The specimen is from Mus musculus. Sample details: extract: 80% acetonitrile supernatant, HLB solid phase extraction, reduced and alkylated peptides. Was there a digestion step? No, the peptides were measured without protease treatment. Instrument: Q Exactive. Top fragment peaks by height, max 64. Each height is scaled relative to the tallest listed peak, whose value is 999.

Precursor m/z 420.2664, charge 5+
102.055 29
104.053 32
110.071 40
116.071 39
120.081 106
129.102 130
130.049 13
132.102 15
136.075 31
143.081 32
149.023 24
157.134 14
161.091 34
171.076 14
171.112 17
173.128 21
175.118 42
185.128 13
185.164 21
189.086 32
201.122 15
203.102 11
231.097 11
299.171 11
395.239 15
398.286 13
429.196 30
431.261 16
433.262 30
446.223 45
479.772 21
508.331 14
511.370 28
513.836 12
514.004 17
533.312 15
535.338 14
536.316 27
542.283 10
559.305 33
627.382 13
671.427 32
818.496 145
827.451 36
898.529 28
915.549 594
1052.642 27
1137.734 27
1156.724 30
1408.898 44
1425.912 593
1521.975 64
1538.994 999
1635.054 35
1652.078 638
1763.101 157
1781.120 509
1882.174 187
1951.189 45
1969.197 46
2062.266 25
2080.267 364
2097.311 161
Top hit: KSTELLIRKLPFQRLVR (secure, 99%)
Mods: none
Elemental formula: C96H169N29O23
Monoisotopic mass: 2096.2946 Da
Intensity explained: 78%
Bond coverage: 12 of 16
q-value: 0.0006
Precursor neutral mass: 2096.296 Da
Residues whose order the peaks leave open: I7-R8, Q13-V16
Marked peaks: {"102.055": "imm E", "120.081": "imm F", "161.091": "int(ST-CO)", "171.076": "int(ST-H2O)", "175.118": "y1", "189.086": "int(ST)", "203.102": "int(TE-CO)", "231.097": "int(TE)", "299.171": "b3-H2O", "398.286": "int(IRK)", "429.196": "b4-NH3", "446.223": "b4", "511.370": "int(LIRK)", "535.338": "b9²⁺", "542.283": "b5-NH3", "559.305": "b5", "671.427": "y5", "818.496": "y6", "898.529": "y7-NH3", "915.549": "y7", "1052.642": "b9-NH3", "1156.724": "y9", "1425.912": "y11", "1521.975": "y12-NH3", "1538.994": "y12", "1635.054": "y13-NH3", "1652.078": "y13", "1763.101": "y14-H2O", "1781.120": "y14", "1882.174": "y15", "1951.189": "y16-H2O", "1969.197": "y16"}